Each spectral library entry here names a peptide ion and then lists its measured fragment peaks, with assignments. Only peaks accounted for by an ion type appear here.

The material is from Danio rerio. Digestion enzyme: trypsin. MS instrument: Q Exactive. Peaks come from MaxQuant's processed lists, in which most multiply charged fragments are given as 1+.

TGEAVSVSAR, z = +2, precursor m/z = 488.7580
102.0552 : 44 [Imm-E]
131.0813 : 28 [a2]
141.0665 : 11 [b2-H2O]
143.1180 : 16 [internal-AV-CO]
159.0762 : 54 [b2]
171.1125 : 9 [internal-AV]
173.0923 : 9 [internal-EA-CO]
175.1184 : 14 [y1]
187.0712 : 19 [internal-GE]
201.0867 : 24 [internal-EA]
288.1185 : 35 [b3]
333.1864 : 14 [y3]
359.1555 : 22 [b4]
432.2575 : 8 [y4]
519.2881 : 100 [y5]
618.3537 : 71 [y6]
689.3941 : 74 [y7]
818.4344 : 20 [y8]
Reliability: secure